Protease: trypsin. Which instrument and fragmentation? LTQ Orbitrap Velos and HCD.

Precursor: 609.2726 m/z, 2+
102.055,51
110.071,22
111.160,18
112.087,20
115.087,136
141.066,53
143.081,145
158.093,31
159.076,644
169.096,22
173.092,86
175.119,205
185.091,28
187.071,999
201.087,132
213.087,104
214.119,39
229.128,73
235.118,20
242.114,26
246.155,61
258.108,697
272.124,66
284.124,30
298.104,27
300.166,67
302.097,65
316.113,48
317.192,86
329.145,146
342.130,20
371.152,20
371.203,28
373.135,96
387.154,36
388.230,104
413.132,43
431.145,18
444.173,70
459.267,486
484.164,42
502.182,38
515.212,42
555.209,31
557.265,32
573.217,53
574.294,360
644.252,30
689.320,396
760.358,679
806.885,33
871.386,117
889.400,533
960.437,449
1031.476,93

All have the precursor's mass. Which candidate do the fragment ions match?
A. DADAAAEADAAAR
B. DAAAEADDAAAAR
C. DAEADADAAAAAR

Chosen: B (DAAAEADDAAAAR). The b and y ion matches total 12 for A, 15 for B and 11 for C.

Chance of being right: 99%
Fragment ions:
175.119 → y1
246.155 → y2
317.192 → y3
388.230 → y4
459.267 → y5
574.294 → y6
689.320 → y7
760.358 → y8
889.400 → y9
960.437 → y10
1031.476 → y11
187.071 → b2
258.108 → b3
329.145 → b4
644.252 → b7
158.093 → y1-NH3
229.128 → y2-NH3
300.166 → y3-NH3
371.203 → y4-NH3
557.265 → y6-NH3
871.386 → y9-H2O
159.076 → a2
115.087 → int AA-CO
143.081 → int AA
173.092 → int AE-CO
201.087 → int AE
214.119 → int AAA
272.124 → int AAE
298.104 → int EAD-H2O
302.097 → int ADD
316.113 → int EAD
373.135 → int ADDA
387.154 → int AEAD
102.055 → immonium E
112.087 → immonium R-NH3